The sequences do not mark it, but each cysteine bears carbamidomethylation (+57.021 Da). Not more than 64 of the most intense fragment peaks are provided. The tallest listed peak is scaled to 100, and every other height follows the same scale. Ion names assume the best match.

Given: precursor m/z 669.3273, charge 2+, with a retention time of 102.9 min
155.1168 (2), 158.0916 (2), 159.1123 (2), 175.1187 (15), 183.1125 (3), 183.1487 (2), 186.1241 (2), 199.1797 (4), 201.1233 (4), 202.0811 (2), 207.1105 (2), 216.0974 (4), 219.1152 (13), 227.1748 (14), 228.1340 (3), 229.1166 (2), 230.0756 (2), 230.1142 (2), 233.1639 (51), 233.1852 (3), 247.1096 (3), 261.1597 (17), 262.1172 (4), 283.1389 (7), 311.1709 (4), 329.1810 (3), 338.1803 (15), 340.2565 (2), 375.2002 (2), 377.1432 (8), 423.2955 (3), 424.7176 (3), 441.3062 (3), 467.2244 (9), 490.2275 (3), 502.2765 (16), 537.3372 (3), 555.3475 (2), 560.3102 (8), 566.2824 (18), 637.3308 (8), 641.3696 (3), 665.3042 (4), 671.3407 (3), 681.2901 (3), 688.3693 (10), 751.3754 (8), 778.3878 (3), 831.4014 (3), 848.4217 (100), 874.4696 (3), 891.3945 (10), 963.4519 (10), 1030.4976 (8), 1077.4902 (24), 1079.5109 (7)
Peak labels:
158.0916: y1-NH3
175.1187: y1
201.1233: int VE-CO
202.0811: int ND-CO
229.1166: int VE
230.0756: int ND
233.1639: a2
261.1597: b2
262.1172: int FN
283.1389: int PNA
338.1803: y2
375.2002: b3
377.1432: int FND
424.7176: y7^2
467.2244: y3
490.2275: b4
566.2824: y4
637.3308: y5
751.3754: y6
831.4014: y7-NH3
848.4217: y7
963.4519: y8
1077.4902: y9
Best candidate: LFNDPNAVEYR
Reliability: almost certain, 99%
Chemical formula: C60H88N16O19 | Share of listed intensity explained: 67% | Bond coverage: 9 of 10 | Neutral mass: 1336.640 Da

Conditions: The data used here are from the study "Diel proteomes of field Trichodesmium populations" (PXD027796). The sample: organism: Trichodesmium; material: colonies of mixed morphology; setting: open ocean surface, subtropical Atlantic; extract: SDS protein extract, tryptic digest. Proteolysis: trypsin. MS instrument: Q Exactive HF.